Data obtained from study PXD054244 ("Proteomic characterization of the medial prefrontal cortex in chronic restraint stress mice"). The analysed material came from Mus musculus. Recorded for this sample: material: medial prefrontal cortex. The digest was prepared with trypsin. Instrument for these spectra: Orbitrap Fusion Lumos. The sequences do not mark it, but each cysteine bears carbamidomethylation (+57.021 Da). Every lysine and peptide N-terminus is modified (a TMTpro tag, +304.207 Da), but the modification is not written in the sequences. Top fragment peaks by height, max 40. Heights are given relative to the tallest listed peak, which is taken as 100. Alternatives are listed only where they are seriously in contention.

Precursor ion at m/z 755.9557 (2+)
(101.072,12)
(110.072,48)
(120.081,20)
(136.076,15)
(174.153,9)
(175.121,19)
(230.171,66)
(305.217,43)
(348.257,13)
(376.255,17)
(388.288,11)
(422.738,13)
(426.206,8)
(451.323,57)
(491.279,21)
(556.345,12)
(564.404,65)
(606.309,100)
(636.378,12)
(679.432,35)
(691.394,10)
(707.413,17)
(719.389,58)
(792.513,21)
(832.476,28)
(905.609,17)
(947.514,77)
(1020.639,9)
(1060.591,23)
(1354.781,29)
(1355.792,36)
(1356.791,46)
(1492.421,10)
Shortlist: {"ADDILDLK": "99%"}
Modifications: only the fixed ones | Elemental formula: C55[13C]14H117N11[15N]4O21 | Theoretical neutral mass: 1509.8900 Da | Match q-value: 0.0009 | From protein: Conserved oligomeric Golgi complex subunit 4 (Cog4, Q8R1U1) | Taxon: Mus musculus | Measured neutral mass: 1509.897 Da
Identified fragments: 305.217: tag ion, 348.257: a(1)+, 376.255: b(1)+, 451.323: y(1)+, 491.279: b(2)+, 564.404: y(2)+, 606.309: b(3)+, 679.432: y(3)+, 691.394: a(4)+, 719.389: b(4)+, 792.513: y(4)+, 832.476: b(5)+, 905.609: y(5)+, 947.514: b(6)+, 1020.639: y(6)+, 1060.591: b(7)+